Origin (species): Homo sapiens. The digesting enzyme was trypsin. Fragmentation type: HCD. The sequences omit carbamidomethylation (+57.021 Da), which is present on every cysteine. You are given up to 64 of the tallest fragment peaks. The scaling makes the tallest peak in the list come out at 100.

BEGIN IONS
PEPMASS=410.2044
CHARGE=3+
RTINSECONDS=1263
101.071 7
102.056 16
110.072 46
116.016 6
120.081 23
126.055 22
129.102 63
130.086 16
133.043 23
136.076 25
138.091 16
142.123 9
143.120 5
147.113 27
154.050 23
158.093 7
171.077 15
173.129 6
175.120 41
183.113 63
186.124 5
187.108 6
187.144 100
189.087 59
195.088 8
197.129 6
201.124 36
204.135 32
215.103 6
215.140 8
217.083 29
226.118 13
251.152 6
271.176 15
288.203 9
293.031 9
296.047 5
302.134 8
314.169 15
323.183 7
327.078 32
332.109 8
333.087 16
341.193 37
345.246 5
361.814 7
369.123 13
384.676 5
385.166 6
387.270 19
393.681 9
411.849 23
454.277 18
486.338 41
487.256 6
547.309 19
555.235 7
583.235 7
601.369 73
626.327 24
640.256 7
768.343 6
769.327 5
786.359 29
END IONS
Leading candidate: EVTICGDLHGK
Confidence in the match: high
PTMs: only the fixed ones | Elemental formula: C51H85N15O18S | Theoretical neutral mass: 1227.5918 Da | Intensity explained: 34% | Bond coverage: 6 of 10 | From protein: Serine/threonine-protein phosphatase with EF-hands 1 (PPEF1, O14829) | Protein's organism: Homo sapiens
Labelled peaks: a1 102.056, imm H 110.072, y1-H2O 129.102, y1-NH3 130.086, imm C(cam) 133.043, y1 147.113, y2-H2O 186.124, y2-NH3 187.108, a2 201.124, y2 204.135, y3-H2O 323.183, CGD internal 333.087, y3 341.193, y7-H2O++ 384.676, y7-NH3++ 385.166, y7++ 393.681, y4 454.277, y6 626.327, y7-H2O 768.343, y7-NH3 769.327, y7 786.359